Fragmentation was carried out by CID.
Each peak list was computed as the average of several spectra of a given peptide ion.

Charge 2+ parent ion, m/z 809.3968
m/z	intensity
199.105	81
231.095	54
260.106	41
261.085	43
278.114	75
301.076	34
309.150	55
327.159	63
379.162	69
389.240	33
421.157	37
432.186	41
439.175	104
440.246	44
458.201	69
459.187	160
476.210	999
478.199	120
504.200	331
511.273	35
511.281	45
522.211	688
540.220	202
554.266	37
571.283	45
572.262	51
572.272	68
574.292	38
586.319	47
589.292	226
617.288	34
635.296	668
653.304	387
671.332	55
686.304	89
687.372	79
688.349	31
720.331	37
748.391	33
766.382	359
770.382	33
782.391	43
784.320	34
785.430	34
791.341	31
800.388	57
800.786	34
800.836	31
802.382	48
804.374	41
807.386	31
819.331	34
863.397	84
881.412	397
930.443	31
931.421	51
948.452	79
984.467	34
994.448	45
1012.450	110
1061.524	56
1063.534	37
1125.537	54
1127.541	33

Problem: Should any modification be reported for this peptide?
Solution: No, there is none to report.

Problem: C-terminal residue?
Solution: Methionine, symbol M.

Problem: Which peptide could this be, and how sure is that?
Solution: QPETTLLDMLPTQM [0.99]

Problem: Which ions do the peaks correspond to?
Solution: 199.105 int(PT); 231.095 int(ET); 260.106 y2-H2O; 261.085 y2-NH3; 278.114 y2; 327.159 a3; 379.162 y3; 439.175 b4-NH3; 440.246 int(LPTQ); 458.201 y4-H2O; 459.187 y4-NH3; 476.210 y4; 540.220 b5-NH3; 571.283 y5-H2O; 572.272 y5-NH3; 589.292 y5; 653.304 b6-NH3; 720.331 y6; 766.382 b7-NH3; 800.388 precursor-H2O++; 881.412 b8-NH3; 930.443 y8-H2O; 931.421 y8-NH3; 948.452 y8; 1012.450 b9-NH3; 1061.524 y9; 1125.537 b10-NH3

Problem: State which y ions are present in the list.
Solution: y2, y3, y4, y5, y6, y8 and y9.